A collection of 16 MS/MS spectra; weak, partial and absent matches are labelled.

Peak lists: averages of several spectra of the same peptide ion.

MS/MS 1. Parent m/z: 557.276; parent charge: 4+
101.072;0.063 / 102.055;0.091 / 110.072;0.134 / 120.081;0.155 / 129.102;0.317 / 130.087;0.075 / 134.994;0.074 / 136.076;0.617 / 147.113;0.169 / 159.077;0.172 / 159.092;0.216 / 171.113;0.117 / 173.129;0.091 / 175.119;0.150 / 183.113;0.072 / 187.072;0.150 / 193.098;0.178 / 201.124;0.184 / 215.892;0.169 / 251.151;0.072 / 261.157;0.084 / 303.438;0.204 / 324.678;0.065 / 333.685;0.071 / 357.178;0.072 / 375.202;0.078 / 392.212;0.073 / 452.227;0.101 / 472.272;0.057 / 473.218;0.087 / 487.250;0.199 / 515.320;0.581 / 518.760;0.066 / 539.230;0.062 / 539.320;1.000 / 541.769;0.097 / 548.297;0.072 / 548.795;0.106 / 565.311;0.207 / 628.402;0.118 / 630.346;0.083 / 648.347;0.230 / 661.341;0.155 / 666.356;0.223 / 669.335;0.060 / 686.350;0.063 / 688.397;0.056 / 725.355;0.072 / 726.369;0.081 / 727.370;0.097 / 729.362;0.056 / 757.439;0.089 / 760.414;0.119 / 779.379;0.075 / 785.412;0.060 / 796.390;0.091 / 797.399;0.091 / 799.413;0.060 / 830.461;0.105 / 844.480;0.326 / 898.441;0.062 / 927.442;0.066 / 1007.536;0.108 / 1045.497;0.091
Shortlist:
1) KC(cam)PSPVWMVKDQPWPEGGK (90%)
Modifications: carbamidomethylation on C2
Theoretical neutral mass: 2225.0762 Da
What each peak is: imm(Q) = 101.07, imm(E) = 102.06, y1-H2O = 129.10, y1-NH3 = 130.09, y1 = 147.11, imm(W) = 159.09, y3 = 261.16, b4 = 473.22, y5 = 487.25, b6 = 669.34, y12²⁺ = 686.35, y13²⁺ = 779.38, y8 = 898.44

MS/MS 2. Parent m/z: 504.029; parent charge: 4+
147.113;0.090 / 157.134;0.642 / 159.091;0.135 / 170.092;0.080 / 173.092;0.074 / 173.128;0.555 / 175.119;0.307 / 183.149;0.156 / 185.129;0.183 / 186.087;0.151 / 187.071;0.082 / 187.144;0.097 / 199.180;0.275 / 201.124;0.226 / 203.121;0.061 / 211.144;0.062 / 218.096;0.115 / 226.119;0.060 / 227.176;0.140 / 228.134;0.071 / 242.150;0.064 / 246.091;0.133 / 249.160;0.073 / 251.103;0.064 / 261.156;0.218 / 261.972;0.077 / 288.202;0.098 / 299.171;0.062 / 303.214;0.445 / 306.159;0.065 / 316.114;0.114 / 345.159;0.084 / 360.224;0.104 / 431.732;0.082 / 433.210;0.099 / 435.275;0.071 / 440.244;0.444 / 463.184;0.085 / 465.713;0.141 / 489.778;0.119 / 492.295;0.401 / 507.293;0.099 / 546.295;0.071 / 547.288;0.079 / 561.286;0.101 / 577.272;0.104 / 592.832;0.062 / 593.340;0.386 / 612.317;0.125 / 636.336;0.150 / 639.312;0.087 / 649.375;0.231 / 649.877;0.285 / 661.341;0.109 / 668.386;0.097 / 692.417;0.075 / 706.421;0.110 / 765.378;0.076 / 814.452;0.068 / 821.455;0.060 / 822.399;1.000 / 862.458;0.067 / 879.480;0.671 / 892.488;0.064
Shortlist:
1) IIYSVTINMVPNHLDKR (90%)
Modifications: none
Theoretical neutral mass: 2012.0877 Da
What each peak is: y1 = 175.12, a2 = 199.18, b2 = 227.18, y2 = 303.21, internal-NMV = 345.16, y7-NH3²⁺ = 431.73, y7²⁺ = 440.24, y8²⁺ = 489.78, y9-H2O²⁺ = 546.30, internal-PNHLD = 577.27, y10²⁺ = 612.32, y5 = 668.39, y7-NH3 = 862.46, y7 = 879.48

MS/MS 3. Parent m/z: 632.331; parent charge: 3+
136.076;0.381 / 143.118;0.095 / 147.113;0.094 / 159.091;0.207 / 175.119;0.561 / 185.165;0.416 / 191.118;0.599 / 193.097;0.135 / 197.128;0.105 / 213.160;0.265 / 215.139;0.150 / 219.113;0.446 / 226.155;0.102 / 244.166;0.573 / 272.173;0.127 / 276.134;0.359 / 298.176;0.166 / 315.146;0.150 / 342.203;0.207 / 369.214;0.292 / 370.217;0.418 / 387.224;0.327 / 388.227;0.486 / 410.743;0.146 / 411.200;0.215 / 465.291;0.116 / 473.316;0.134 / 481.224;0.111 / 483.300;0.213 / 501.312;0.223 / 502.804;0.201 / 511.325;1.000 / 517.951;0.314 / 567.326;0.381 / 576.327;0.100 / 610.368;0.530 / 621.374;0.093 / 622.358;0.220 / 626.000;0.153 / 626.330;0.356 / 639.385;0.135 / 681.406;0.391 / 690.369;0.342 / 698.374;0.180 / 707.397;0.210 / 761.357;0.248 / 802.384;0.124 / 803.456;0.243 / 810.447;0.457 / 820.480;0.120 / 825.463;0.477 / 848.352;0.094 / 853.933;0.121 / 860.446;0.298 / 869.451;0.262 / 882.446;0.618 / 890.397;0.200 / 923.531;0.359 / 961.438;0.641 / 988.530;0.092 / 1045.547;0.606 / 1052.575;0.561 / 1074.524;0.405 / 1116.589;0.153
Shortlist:
1) IGGDRFDEAIIN(deam)YVRR (70%)
2) IGGDR(cit)FDEAIINYVRR (20%)
The peaks do not settle the modification site.
What each peak is for the first candidate: imm(Y) = 136.08, a2 = 143.12, y1 = 175.12, internal-IIN(deam) = 342.20, b9²⁺ = 481.22, y4-NH3 = 576.33, prec-H2O³⁺ = 626.33, b7 = 761.36, y14-H2O²⁺ = 853.93, y15-H2O²⁺ = 882.45, b8 = 890.40, b9 = 961.44, b10 = 1074.52

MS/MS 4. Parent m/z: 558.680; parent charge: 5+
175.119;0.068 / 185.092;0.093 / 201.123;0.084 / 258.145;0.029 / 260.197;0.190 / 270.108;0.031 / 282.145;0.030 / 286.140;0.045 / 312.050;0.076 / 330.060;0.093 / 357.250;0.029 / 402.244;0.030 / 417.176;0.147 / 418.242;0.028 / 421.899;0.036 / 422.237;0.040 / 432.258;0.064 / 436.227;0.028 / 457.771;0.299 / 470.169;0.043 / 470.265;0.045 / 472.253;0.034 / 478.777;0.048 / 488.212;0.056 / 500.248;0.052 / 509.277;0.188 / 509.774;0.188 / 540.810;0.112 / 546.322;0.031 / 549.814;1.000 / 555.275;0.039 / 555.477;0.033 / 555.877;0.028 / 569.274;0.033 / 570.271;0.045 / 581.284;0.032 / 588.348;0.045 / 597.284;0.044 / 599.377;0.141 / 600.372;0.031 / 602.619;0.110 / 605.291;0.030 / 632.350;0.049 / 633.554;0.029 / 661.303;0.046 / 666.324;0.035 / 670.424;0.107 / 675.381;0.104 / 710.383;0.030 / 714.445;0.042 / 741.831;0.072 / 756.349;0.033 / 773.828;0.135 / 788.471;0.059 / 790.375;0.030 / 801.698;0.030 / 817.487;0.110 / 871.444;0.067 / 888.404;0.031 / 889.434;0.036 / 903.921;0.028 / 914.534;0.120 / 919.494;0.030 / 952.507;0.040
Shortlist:
1) KAEGKEDLIPM(ox)RPDHGHQMLDDLK (60%)
2) KAEGKEDLIPMRPDHGHQM(ox)LDDLK (30%)
The peaks do not settle the modification site.
What each peak is for the first candidate: b4-NH3²⁺ = 185.09, y2 = 260.20, b8²⁺ = 436.23, y4-H2O = 472.25, y8²⁺ = 500.25, prec-NH3⁵⁺ = 555.28, prec-NH3⁵⁺+i = 555.48, y14³⁺ = 570.27, y10²⁺ = 597.28, y15³⁺ = 602.62, b14-NH3²⁺ = 790.38, b8 = 871.44

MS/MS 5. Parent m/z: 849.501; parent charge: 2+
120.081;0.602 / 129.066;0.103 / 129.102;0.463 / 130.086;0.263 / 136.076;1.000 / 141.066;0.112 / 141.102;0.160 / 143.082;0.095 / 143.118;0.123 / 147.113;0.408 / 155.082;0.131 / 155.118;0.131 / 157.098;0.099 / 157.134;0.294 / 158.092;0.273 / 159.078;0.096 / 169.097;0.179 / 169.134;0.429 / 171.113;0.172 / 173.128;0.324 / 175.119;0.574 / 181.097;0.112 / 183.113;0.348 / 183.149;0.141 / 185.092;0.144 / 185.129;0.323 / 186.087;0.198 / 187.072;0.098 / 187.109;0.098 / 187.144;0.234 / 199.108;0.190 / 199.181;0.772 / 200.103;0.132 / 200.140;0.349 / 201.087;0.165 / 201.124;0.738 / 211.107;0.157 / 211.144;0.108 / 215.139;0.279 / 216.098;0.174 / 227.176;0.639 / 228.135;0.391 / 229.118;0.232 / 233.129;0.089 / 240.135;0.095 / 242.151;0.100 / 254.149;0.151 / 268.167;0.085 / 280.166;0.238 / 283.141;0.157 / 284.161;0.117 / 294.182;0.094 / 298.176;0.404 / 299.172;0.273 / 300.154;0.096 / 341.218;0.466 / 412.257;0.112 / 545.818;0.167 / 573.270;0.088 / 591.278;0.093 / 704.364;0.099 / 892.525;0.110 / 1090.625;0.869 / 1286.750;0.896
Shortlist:
1) ILNAPVPTYQTLIVR (90%)
Modifications: none
Theoretical neutral mass: 1696.9876 Da
What each peak is: imm(Y) = 136.08, y1-NH3 = 158.09, y1 = 175.12, a2 = 199.18, b2 = 227.18, internal-APV = 268.17, internal-VPT-H2O = 280.17, internal-NAP = 283.14, internal-PVP = 294.18, internal-VPT = 298.18, internal-LNA = 299.17, b3 = 341.22, b4 = 412.26, y9²⁺ = 545.82, internal-PTYQT = 591.28, internal-PTYQTL = 704.36, y7 = 892.53, y9 = 1090.63, y11 = 1286.75

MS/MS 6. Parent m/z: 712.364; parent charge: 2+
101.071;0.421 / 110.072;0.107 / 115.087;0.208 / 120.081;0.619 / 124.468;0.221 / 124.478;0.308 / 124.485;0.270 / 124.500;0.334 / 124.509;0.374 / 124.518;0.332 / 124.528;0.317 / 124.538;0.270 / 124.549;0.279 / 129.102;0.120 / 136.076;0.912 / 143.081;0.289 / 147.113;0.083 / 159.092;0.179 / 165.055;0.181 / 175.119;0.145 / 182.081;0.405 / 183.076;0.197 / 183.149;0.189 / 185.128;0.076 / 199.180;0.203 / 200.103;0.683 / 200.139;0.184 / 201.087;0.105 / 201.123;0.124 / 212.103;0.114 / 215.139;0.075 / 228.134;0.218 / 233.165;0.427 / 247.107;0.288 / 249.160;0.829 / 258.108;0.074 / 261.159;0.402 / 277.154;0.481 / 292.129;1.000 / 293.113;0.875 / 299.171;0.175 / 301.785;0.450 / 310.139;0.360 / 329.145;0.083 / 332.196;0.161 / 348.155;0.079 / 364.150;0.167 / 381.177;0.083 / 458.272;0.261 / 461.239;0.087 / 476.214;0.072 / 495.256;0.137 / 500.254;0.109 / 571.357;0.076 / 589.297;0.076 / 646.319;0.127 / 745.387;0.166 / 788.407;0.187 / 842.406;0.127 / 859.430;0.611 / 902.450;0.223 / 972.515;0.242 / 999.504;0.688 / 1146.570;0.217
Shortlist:
1) IFAEQGVNIAAQY (99%)
Modifications: none
Theoretical neutral mass: 1422.7143 Da
What each peak is: imm(Q) = 101.07, imm(F) = 120.08, imm(Y) = 136.08, y1 = 182.08, a2 = 233.17, b2 = 261.16, y2-H2O = 292.13, y2-NH3 = 293.11, internal-NIA = 299.17, y2 = 310.14, internal-AEQ = 329.15, b3 = 332.20, internal-FAE = 348.16, y3-NH3 = 364.15, y3 = 381.18, b4 = 461.24, internal-FAEQ = 476.21, b5 = 589.30, b6 = 646.32, b7 = 745.39, b8-NH3 = 842.41, b8 = 859.43, b9 = 972.52

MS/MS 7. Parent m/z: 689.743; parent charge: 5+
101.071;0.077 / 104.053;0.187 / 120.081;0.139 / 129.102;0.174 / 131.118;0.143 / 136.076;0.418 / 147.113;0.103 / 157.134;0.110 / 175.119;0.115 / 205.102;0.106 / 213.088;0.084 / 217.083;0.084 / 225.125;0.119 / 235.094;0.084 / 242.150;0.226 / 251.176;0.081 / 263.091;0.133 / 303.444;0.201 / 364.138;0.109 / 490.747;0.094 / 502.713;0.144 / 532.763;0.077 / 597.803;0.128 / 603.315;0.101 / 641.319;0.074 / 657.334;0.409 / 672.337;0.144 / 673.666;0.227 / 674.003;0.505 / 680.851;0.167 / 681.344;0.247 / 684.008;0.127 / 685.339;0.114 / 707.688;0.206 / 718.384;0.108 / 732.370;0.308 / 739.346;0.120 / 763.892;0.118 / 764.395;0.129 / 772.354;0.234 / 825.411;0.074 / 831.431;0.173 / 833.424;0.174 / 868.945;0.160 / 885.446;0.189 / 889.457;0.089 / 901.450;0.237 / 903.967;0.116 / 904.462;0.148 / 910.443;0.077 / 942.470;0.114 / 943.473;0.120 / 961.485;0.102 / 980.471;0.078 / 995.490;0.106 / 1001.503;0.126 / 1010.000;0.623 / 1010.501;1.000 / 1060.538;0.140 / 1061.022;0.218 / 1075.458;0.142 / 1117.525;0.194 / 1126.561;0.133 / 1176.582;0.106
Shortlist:
1) IQEASHSQVLTMTPDYQSHFRTIEELQQK (90%)
Modifications: none
Theoretical neutral mass: 3443.6780 Da
What each peak is: imm(Q) = 101.07, imm(M) = 104.05, imm(F) = 120.08, y1-H2O = 129.10, imm(Y) = 136.08, y1 = 147.11, b2-NH3 = 225.13, b2 = 242.15, b9²⁺ = 490.75, b11²⁺ = 597.80, y15³⁺ = 641.32, y16³⁺ = 673.67, y16³⁺+i = 674.00, b16²⁺ = 901.45, y14²⁺ = 903.97, y14²⁺+i = 904.46, y15²⁺ = 961.49, b9 = 980.47, y16-NH3²⁺ = 1001.50, y16²⁺ = 1010.00, y16²⁺+i = 1010.50, y17²⁺ = 1060.54, y17²⁺+i = 1061.02, y18-NH3²⁺ = 1117.53, y19²⁺ = 1176.58

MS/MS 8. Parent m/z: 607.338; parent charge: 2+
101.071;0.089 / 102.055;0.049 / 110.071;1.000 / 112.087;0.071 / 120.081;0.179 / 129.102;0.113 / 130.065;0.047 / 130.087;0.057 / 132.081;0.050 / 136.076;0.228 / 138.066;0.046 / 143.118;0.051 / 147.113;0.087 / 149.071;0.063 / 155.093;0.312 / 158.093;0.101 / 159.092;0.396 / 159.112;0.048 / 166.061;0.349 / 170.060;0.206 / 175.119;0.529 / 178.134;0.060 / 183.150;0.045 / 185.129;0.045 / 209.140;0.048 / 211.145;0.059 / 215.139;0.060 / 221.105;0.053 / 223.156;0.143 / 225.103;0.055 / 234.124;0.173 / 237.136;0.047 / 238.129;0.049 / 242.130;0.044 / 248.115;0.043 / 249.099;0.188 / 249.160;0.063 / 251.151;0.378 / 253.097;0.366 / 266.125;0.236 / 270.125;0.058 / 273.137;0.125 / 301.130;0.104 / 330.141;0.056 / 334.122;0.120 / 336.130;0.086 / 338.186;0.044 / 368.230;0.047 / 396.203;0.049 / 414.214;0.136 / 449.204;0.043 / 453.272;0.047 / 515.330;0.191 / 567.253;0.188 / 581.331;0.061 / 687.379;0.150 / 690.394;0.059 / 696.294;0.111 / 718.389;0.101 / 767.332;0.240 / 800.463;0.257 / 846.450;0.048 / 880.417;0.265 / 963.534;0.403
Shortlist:
1) IHYIGDLVQR (99%)
Modifications: none
Theoretical neutral mass: 1212.6615 Da
What each peak is: imm(Q) = 101.07, imm(H) = 110.07, imm(R-NH3) = 112.09, imm(Y) = 136.08, y1-NH3 = 158.09, y1 = 175.12, a2 = 223.16, b2 = 251.15, b3-H2O = 396.20, b3 = 414.21, internal-YIGD = 449.20, y4 = 515.33, y6 = 687.38, y7 = 800.46, y8 = 963.53

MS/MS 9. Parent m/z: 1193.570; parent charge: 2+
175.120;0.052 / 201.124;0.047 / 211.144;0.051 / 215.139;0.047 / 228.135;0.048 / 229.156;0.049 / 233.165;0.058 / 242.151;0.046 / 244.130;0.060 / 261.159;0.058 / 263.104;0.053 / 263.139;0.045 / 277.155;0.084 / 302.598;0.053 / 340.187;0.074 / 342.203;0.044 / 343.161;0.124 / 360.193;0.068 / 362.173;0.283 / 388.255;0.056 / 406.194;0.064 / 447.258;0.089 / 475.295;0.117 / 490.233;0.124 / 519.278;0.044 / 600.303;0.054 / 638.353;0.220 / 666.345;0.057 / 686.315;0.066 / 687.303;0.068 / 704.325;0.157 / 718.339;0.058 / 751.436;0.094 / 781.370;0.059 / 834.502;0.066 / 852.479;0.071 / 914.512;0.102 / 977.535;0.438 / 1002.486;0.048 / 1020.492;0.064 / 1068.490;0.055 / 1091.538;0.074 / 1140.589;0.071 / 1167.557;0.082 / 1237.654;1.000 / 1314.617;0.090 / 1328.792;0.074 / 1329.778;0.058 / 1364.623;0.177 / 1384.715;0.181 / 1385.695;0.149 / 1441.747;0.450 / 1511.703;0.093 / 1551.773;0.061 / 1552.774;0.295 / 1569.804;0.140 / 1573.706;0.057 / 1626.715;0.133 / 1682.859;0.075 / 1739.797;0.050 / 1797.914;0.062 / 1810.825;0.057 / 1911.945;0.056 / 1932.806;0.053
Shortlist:
1) IYVEAAIDFPDEEIDFLSDGK (90%)
Modifications: none
Theoretical neutral mass: 2385.1264 Da
What each peak is: b2 = 277.16, y4 = 406.19, y5 = 519.28, y6 = 666.35, y7 = 781.37, y12 = 1364.62, y13 = 1511.70, y14 = 1626.72, y15 = 1739.80, y16 = 1810.83

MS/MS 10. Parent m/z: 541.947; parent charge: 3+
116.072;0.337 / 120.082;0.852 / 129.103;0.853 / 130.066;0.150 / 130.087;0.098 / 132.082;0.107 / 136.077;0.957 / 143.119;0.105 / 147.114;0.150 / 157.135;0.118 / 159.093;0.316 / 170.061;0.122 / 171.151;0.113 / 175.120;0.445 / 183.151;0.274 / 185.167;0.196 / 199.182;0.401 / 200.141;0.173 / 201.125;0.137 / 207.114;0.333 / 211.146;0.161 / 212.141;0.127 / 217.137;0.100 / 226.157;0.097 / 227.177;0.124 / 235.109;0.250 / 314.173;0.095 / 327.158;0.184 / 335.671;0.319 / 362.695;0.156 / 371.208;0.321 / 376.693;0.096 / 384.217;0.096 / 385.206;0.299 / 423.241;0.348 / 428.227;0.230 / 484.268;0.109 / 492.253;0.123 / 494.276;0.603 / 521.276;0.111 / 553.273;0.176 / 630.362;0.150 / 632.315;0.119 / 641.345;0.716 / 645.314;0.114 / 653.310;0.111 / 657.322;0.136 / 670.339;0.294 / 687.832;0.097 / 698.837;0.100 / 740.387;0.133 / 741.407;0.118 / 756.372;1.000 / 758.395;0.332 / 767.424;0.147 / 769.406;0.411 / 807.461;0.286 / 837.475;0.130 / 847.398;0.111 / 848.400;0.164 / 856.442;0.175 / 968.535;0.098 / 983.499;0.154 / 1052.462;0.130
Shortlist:
1) KAFHGEVVDFATFR (99%)
Modifications: none
Theoretical neutral mass: 1622.8205 Da
What each peak is: imm(F) = 120.08, y1 = 175.12, b2 = 200.14, internal-VVD = 314.17, b6-NH3²⁺ = 327.16, b6²⁺ = 335.67, b7-NH3²⁺ = 376.69, b7²⁺ = 385.21, y3 = 423.24, y7²⁺ = 428.23, b4 = 484.27, b9²⁺ = 492.25, y4 = 494.28, y5 = 641.35, b6-NH3 = 653.31, b6 = 670.34, a7 = 741.41, y6 = 756.37, b7 = 769.41, b9 = 983.50

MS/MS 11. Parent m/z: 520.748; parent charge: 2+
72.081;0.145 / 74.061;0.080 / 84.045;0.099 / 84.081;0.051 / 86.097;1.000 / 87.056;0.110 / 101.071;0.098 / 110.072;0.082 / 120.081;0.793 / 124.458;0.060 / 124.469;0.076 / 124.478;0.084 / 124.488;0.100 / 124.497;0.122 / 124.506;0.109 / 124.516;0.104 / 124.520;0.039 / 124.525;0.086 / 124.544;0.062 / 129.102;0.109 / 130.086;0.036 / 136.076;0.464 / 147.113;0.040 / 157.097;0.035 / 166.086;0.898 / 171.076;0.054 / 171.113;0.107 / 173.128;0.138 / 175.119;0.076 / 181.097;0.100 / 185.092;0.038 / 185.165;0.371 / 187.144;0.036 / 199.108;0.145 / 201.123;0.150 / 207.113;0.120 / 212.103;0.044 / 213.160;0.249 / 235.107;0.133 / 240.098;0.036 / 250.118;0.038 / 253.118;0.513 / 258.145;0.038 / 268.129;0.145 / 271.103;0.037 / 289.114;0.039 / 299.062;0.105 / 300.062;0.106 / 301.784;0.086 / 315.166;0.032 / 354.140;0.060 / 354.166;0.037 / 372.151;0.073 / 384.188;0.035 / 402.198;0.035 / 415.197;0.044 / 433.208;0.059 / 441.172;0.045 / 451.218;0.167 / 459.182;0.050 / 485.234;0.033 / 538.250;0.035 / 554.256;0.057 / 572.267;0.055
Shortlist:
1) ISNSTSPTSF (99%)
Modifications: none
Theoretical neutral mass: 1039.4822 Da
What each peak is: imm(T) = 74.06, imm(L/I) = 86.10, imm(N) = 87.06, imm(F) = 120.08, internal-SP-CO = 157.10, y1 = 166.09, internal-PT-CO = 171.11, a2 = 173.13, internal-PT-H2O = 181.10, internal-SP = 185.09, internal-PT = 199.11, b2 = 201.12, y2-H2O = 235.11, y2 = 253.12, internal-SNS-H2O = 271.10, internal-SNS = 289.11, b3 = 315.17, y3 = 354.17, b4-H2O = 384.19, b4 = 402.20, y4-H2O = 433.21, y4 = 451.22, b5-H2O = 485.23, y5 = 538.25, b6-H2O = 572.27

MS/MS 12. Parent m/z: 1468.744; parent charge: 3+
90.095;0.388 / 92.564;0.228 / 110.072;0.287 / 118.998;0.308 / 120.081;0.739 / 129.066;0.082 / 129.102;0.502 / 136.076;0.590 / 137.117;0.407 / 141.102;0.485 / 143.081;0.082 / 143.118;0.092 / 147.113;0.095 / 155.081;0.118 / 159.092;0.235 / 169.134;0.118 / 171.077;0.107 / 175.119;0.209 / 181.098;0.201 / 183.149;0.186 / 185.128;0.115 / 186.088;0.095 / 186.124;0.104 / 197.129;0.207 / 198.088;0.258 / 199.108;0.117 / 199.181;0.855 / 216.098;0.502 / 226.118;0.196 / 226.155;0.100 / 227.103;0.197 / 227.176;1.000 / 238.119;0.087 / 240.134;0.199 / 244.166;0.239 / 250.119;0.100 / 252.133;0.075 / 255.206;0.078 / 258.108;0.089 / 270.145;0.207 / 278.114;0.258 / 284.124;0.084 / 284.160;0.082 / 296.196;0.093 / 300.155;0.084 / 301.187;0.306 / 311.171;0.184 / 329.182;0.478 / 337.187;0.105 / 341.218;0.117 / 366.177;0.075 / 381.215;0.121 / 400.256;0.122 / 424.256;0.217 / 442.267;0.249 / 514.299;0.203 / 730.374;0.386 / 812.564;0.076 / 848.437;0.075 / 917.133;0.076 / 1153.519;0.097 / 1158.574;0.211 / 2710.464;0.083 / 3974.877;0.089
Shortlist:
1) ILIN(deam)TPASQGGIGDLYNFKLAPSLTLGC(cam)GSWGGNSISENVGPK (40%)
2) ILINTPASQGGIGDLYN(deam)FKLAPSLTLGC(cam)GSWGGNSISENVGPK (15%)
The peaks do not settle the modification site.
What each peak is for the first candidate: imm(F) = 120.08, y1-H2O = 129.10, imm(Y) = 136.08, y1 = 147.11, imm(W) = 159.09, a2 = 199.18, y2-H2O = 226.16, b2 = 227.18, y2 = 244.17, internal-TPA-H2O = 252.13, internal-TPA = 270.15, y3-NH3 = 284.16, y3 = 301.19, y4 = 400.26, y5 = 514.30, y7 = 730.37, y12 = 1158.57

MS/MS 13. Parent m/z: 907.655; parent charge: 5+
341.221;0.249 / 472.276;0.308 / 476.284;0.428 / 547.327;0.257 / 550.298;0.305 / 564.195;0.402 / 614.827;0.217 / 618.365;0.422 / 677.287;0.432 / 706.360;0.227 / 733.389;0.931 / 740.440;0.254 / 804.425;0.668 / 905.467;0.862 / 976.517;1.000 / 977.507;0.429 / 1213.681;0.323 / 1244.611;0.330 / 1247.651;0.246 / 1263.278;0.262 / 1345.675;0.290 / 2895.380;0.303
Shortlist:
1) KETLFLHN(deam)ILC(cam)GAKPEEDYIDLLNGEAAMSAIATADAATLSR (30%)
2) KETLFLHNILC(cam)GAKPEEDYIDLLN(deam)GEAAMSAIATADAATLSR (30%)
The peaks do not settle the modification site.
What each peak is for the first candidate: internal-LLN = 341.22, b4 = 472.28, y4 = 476.28, y5 = 547.33, y6 = 618.37, y7 = 733.39, y8 = 804.43, y9 = 905.47, y10 = 976.52, y10+i = 977.51, b21²⁺ = 1244.61, y13 = 1247.65

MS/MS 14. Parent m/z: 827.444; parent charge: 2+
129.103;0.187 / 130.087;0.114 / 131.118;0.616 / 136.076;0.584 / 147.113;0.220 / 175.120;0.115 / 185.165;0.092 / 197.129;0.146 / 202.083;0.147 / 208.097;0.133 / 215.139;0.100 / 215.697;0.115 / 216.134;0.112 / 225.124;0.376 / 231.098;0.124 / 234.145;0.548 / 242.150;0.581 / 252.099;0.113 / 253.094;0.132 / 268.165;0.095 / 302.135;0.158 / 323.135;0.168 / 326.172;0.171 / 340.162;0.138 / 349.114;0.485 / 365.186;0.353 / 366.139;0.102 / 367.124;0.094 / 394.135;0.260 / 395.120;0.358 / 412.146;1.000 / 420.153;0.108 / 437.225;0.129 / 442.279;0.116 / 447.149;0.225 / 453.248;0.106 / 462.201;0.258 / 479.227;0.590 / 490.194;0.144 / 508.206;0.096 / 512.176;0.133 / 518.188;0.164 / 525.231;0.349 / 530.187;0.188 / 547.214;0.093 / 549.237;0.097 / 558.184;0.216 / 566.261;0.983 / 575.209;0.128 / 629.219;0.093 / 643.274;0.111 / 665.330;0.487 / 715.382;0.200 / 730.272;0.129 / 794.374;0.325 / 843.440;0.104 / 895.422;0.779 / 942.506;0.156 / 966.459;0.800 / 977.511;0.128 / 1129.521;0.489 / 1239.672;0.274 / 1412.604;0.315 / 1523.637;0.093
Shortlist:
1) ITEAPSIVQPENVTR (90%)
Modifications: none
Theoretical neutral mass: 1652.8733 Da
What each peak is: y1 = 175.12, b2-H2O = 197.13, b2 = 215.14, b3-H2O = 326.17, y6 = 715.38, y7 = 843.44, y8 = 942.51, y11 = 1239.67

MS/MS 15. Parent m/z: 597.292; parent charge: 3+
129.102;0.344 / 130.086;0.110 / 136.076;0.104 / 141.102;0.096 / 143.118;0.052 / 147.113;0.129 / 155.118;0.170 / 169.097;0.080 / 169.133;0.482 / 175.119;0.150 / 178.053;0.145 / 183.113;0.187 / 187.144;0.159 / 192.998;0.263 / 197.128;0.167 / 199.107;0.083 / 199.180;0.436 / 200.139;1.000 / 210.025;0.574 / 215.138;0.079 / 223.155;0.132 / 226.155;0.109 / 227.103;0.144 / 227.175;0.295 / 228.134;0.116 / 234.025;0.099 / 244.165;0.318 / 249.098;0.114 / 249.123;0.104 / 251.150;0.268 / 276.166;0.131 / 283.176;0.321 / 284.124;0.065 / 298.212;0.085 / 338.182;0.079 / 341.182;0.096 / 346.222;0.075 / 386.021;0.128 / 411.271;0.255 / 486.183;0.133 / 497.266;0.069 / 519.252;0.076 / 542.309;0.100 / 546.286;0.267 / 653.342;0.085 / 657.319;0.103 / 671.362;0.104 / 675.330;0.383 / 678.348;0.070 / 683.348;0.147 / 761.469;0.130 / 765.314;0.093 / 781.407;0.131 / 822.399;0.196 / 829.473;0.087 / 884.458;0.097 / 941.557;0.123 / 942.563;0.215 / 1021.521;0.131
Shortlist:
1) IIAPEGSDNAFQTSN(deam)PK (60%)
2) IIAPEGSDNAFQ(deam)TSNPK (20%)
3) IIAPEGSDN(deam)AFQTSNPK (5%)
The peaks do not settle the modification site.
What each peak is for the first candidate: y1-H2O = 129.10, y1-NH3 = 130.09, y1 = 147.11, a2 = 199.18, y2-H2O = 226.16, b2 = 227.18, y2 = 244.17, internal-PEG = 284.12, b3 = 298.21, y3-H2O = 341.18, internal-PEGSD = 486.18, y6-H2O = 657.32, y6 = 675.33, y7 = 822.40

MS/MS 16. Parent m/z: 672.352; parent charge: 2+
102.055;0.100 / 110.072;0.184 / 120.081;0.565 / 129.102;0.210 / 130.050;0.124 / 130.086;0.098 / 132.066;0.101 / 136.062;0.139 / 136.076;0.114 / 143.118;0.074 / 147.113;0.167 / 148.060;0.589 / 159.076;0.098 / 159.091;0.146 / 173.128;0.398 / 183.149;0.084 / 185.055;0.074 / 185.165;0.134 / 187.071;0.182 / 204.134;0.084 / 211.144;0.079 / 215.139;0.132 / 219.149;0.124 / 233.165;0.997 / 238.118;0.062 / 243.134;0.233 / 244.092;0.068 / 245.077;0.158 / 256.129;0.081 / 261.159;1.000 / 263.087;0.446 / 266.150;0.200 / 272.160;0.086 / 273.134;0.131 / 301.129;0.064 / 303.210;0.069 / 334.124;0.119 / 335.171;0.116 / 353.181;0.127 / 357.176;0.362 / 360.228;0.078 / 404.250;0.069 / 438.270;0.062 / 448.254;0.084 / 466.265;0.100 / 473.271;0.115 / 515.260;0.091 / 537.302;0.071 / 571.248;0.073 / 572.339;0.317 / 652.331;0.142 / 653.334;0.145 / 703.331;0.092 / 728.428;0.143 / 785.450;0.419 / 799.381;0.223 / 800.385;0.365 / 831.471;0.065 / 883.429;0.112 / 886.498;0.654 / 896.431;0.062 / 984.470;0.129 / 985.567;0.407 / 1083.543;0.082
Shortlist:
1) IFVTGGVVS(ph)SLGK (90%)
2) IFVTGGVVSS(ph)LGK (5%)
The peaks do not settle the modification site.
Modifications: phosphorylation on S9
Theoretical neutral mass: 1342.6898 Da
What each peak is for the first candidate: imm(F) = 120.08, y1-H2O = 129.10, y1-NH3 = 130.09, y1 = 147.11, internal-TG = 159.08, y2 = 204.13, a2 = 233.17, b2 = 261.16, b3 = 360.23, y4 = 404.25, y5-H3PO4 = 473.27, y5 = 571.25, y6-H3PO4 = 572.34, y8-H3PO4 = 728.43, y9-H3PO4 = 785.45, y9 = 883.43, y10-H3PO4 = 886.50, y10 = 984.47, y11-H3PO4 = 985.57, y11 = 1083.54

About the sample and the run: The sample derives from Escherichia coli. Fragmentation used: HCD.